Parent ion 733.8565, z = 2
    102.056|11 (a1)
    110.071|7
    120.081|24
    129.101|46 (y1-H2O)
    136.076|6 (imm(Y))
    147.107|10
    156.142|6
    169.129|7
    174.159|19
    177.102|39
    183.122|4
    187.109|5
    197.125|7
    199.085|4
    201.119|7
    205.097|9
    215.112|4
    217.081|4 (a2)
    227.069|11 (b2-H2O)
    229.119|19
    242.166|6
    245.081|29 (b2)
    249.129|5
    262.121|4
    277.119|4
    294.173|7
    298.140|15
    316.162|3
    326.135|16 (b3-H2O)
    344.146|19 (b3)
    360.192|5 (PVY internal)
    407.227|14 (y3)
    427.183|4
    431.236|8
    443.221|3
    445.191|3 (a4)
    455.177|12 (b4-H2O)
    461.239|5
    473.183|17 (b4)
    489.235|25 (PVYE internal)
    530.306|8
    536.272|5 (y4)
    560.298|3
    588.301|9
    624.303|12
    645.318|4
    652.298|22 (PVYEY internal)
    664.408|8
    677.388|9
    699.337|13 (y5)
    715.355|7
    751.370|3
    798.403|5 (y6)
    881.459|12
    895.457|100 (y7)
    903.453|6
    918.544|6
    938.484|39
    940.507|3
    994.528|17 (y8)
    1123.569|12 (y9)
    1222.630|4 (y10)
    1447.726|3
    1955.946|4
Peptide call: EDVEVPVYEYPK
Chance of being right: 0.99
Mods: none | Calculated mass: 1465.6977 Da | Matched intensity: 52% | Bond coverage: 8 of 11 | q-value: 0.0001 | Measured neutral mass: 1465.698 Da | Residues whose order the peaks leave open: E1-D2, Y10-K12

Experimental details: Digestion protease: trypsin.